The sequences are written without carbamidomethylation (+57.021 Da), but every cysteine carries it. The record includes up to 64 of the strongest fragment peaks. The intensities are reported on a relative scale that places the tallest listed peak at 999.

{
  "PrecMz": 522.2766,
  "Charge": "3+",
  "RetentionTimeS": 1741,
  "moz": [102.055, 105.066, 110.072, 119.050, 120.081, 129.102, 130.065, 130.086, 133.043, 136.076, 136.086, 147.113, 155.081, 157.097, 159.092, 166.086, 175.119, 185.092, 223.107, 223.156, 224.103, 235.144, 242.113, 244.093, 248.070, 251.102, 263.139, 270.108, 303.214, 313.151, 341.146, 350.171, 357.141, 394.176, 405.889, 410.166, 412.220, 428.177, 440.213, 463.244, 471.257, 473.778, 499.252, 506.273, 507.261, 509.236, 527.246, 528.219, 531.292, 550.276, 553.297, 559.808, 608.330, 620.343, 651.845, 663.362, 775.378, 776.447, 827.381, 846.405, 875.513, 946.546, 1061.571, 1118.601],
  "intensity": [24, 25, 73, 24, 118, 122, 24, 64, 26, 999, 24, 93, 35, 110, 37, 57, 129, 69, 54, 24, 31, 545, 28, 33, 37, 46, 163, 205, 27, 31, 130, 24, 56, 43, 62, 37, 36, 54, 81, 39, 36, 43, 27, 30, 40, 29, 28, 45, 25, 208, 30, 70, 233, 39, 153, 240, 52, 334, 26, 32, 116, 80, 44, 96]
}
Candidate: VYSPGDAVLLSCKR 99%
Mods: only the fixed ones; Share of listed intensity explained: 78%; Cleavages seen: 12 of 13; Protein: Beta-2-glycoprotein 1 (LOC106564885, A0A1S3L7B6); Residues: 42-55; Species: Salmo salar; Observed mass: 1563.808 Da; Residues the ladder does not order: V1-Y2
Matched peaks: y1 = 175.12, y2 = 303.21, y3 = 463.24, y4 = 550.28, y5 = 663.36, y6 = 776.45, y7 = 875.51, y8 = 946.55, y8++ = 473.78, y9 = 1061.57, y9++ = 531.29, y10 = 1118.60, y10++ = 559.81, y11++ = 608.33, y11+++ = 405.89, y12++ = 651.85, b2 = 263.14, b3 = 350.17, a2 = 235.14, int(PG) = 155.08, int(SP-CO) = 157.10, int(SP) = 185.09, int(YS-CO) = 223.11, int(SPG-H2O) = 224.10, int(SPG) = 242.11, int(GDA) = 244.09, int(SC) = 248.07, int(YS) = 251.10, int(PGD) = 270.11, int(PGDA) = 341.15, int(SPGD) = 357.14, int(PGDAV) = 440.21, int(PGDAVL) = 553.30, C(cam) immonium = 133.04, Y immonium = 136.08

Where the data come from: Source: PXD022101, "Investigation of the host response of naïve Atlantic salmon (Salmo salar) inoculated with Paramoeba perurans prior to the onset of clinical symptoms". The sample was sourced from Salmo salar. Recorded for this sample: material: blood serum. The peptides result from digestion with trypsin. Precursors were fragmented using HCD; instrument: Q Exactive.